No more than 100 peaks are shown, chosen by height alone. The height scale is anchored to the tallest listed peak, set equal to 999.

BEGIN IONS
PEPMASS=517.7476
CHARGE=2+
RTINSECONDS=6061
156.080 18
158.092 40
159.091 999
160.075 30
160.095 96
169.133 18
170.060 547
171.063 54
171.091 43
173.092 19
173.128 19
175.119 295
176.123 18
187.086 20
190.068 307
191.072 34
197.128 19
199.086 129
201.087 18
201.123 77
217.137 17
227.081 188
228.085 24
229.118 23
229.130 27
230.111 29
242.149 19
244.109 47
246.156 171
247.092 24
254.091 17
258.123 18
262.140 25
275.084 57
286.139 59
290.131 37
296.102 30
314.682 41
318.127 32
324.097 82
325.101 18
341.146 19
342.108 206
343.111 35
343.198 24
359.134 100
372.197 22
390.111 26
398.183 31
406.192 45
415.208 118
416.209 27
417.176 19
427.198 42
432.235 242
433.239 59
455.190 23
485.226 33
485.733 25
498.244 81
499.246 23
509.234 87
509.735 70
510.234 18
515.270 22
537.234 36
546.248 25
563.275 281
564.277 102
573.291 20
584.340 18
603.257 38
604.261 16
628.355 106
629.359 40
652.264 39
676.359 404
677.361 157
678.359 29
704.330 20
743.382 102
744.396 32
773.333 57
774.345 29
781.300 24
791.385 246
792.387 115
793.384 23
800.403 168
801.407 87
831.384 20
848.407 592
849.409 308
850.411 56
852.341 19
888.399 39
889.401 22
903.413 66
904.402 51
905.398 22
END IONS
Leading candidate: WGDLMWAR, confident, 99%
Theoretical neutral mass: 1033.4804 Da
Bonds covered: 7 of 7
Source protein: Xylose repressor, putative (SPO0860, Q5LV42)
Protein positions: 368-375
Observed mass: 1033.481 Da
Matched peaks:
m/z 159.091: imm. W
m/z 848.407: y7
m/z 676.359: y5
m/z 849.409: y7 iso1
m/z 175.119: y1
m/z 563.275: y4
m/z 791.385: y6
m/z 432.235: y3
m/z 246.156: y2
m/z 677.361: y5 iso1
m/z 415.208: y3-NH3
m/z 792.387: y6 iso1
m/z 564.277: y4 iso1
m/z 359.134: b3
m/z 160.095: imm. W iso1
m/z 509.234: p-NH3++
m/z 201.123: internal DL-CO
m/z 509.735: p-NH3++ iso1
m/z 433.239: y3 iso1
m/z 286.139: internal GDL
m/z 850.411: y7 iso2
m/z 244.109: b2
m/z 158.092: y1-NH3
m/z 603.257: b5
m/z 290.131: internal MW-CO
m/z 318.127: internal MW
m/z 678.359: y5 iso2
m/z 229.130: y2-NH3
m/z 416.209: y3-NH3 iso1
m/z 546.248: y4-NH3
m/z 793.384: y6 iso2
m/z 229.118: internal DL
m/z 831.384: y7-NH3
m/z 176.123: y1 iso1
m/z 258.123: internal WA
m/z 510.234: p-NH3++ iso2
m/z 604.261: b5 iso1
Likely also present: TQLVAALAEDMGSDK [z=3] - y2 262.140, b3 343.198, y4 406.192, y5 537.234, b6 584.340, y6 652.264, y7 781.300, y8 852.341

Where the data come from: The study covers Alteromonas macleodii and Ruegeria pomeroyi DSS-3. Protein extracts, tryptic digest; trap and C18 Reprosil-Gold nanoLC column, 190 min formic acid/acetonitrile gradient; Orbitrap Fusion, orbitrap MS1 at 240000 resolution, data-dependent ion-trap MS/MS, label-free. Conditions of this sample: strain: DSS-3; material: cells; medium: glucose + acetate. The protein sample was treated with trypsin for digestion. The instrument in this experiment was Orbitrap Fusion.